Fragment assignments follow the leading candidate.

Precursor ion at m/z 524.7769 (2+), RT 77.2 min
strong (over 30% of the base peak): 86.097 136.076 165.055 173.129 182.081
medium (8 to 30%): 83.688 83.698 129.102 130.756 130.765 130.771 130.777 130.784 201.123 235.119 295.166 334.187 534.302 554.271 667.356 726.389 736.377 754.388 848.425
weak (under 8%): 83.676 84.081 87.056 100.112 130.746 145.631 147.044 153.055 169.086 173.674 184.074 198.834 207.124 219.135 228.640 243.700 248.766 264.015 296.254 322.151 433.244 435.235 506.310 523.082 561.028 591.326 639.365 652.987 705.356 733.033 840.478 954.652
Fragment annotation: 182.081 (y1 +Y); 295.166 (y2 +L); 848.425 (y7); 201.123 (b2 +SL); 435.235 (b4 +PH); 534.302 (b5 +V); 591.326 (b6 +G); 754.388 (b7 +Y); 736.377 (b7-H2O); 173.129 (a2); 506.310 (a5); 726.389 (a7); 207.124 (internal PH-CO); 235.119 (internal PH); 334.187 (internal PHV); 433.244 (internal VGYL); 554.271 (internal PHVGY); 667.356 (internal PHVGYL); 86.097 (L/I immonium); 136.076 (Y immonium)
Putative IDs:
- SLPHVGYLY (almost certain, 99%)
Mods: none
Precursor mass error: +0.3 ppm
Matched intensity: 66%
Backbone bonds with an ion: 6 of 8
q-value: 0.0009
From protein: BLOC-2 complex member HPS3 (HPS3, Q969F9)
Location: 347-355
Organism: Homo sapiens
Precursor neutral mass: 1047.539 Da

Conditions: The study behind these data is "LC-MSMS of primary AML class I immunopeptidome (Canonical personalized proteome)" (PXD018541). The sample originates from Homo sapiens. The sample: material: leukemic blasts; clinical group: acute myeloid leukemia; extract: MHC class I peptides. The spectra come from peptides that were not subjected to protease digestion. The mass spectrometer was Q Exactive HF.